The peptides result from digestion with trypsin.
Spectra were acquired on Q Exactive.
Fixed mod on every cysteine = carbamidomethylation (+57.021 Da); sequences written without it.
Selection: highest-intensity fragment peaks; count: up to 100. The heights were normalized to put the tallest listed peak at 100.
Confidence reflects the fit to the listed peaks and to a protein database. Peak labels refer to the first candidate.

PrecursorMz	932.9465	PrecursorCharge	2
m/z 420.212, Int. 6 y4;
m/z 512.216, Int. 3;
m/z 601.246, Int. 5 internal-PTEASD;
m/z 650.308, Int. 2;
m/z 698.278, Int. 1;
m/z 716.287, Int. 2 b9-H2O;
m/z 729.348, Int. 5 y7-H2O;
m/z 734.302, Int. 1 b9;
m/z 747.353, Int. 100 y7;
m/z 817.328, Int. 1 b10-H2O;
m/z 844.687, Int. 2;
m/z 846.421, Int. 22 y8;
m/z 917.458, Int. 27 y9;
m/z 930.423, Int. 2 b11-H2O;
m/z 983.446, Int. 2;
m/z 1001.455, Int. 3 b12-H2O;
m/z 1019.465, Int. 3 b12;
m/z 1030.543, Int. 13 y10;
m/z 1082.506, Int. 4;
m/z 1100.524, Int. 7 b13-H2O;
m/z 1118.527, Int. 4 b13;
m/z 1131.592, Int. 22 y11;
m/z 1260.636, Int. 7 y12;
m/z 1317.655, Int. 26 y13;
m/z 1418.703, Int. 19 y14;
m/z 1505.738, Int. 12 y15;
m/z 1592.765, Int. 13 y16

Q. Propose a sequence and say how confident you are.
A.
1. GSGASSTGETLAVPTEASDK: 0.99

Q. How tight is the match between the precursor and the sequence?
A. m/z calculated: 932.9422. Resulting error: +4.6 ppm.

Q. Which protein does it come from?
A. Flocculation protein (DUF1296) (At3g07660, Q0WUY5), residues 321 to 340; the same sequence is also encoded elsewhere (other genes: 3).

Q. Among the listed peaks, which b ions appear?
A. b9, b12 and b13.

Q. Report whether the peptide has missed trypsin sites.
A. No.